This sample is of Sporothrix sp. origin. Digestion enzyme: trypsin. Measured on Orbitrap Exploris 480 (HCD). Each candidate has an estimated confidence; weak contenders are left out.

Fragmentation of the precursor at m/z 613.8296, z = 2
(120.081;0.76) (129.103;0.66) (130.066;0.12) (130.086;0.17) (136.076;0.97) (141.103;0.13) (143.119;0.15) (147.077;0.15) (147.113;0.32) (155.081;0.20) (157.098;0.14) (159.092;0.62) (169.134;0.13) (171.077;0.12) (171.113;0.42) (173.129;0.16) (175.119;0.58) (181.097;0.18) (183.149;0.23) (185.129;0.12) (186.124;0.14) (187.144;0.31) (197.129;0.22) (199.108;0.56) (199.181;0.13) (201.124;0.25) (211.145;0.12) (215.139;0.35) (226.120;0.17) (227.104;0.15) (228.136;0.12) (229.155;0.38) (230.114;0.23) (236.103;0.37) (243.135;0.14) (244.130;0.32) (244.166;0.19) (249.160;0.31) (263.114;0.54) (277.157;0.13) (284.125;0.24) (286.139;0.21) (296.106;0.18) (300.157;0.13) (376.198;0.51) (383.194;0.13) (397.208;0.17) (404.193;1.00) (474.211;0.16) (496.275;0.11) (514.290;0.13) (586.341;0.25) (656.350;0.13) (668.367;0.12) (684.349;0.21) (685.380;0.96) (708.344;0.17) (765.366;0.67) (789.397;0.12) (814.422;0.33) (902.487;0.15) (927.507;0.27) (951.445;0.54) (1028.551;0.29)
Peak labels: y1 +R = 175.119, y6 = 685.380, y7 +E = 814.422, y8 +L = 927.507, y9 +T = 1028.551, b2 +TP = 199.108, b3 +T = 300.157, b2-H2O = 181.097, a2 = 171.113, internal PGA = 226.120, internal EPG = 284.125, internal LEPG = 397.208, Imm-W = 159.092
Candidates:
1) TPTLEPGAWVR - high, 99%
Modifications: none
Elemental formula: C56H87N15O16
Calculated monoisotopic mass: 1225.6455 Da
Matched intensity: 26%
Bonds covered: 5 of 10
Neutral mass: 1225.645 Da
Order taken from the database: T1-P2, P6-V10